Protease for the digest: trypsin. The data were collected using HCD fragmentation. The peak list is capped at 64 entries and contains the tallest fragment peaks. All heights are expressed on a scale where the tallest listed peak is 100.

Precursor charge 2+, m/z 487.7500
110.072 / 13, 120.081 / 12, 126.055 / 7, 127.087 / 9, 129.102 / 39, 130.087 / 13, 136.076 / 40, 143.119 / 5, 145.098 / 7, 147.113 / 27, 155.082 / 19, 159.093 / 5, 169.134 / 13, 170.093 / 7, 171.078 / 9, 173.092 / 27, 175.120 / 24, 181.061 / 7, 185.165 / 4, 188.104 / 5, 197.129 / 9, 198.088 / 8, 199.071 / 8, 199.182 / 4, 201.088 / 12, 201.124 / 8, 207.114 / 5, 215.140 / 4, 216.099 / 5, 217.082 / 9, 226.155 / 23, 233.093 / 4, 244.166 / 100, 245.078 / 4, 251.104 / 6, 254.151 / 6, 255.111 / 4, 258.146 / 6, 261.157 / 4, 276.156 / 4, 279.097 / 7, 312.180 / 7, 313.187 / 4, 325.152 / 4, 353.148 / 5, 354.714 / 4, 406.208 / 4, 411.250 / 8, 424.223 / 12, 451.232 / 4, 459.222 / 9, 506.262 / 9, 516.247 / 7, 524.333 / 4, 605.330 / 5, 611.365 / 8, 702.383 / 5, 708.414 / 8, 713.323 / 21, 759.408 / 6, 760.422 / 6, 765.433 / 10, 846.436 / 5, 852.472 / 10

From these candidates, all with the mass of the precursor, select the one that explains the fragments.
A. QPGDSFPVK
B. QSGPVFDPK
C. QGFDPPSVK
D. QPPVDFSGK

QSGPVFDPK, labeled B. Number of matched b and y ions: 2 for A, 8 for B, 2 for C and 2 for D.

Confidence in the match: 0.99
Fragment annotation:
ion	m/z
y1+	147.113
y2+	244.166
y4+	506.262
y5+	605.330
y6+	702.383
y7+	759.408
y8+	846.436
b2+	216.099
y1-H2O+	129.102
y1-NH3+	130.087
y2-H2O+	226.155
b2-H2O+	198.088
b2-NH3+	199.071
b3-H2O+	255.111
b4-NH3+	353.148
b5-H2O+	451.232
b7-H2O+	713.323
a2+	188.104
internal GPV	254.151
internal PVFD	459.222
immonium F	120.081
Probable second peptide in the scan: AEYDESGPSIVHR, charge 3, m/z 487.23; its peaks: y1+ 175.120, b2+ 201.088, y2+ 312.180, y3+ 411.250, y4+ 524.333, y5+ 611.365, y6+ 708.414, y7+ 765.433, y8+ 852.472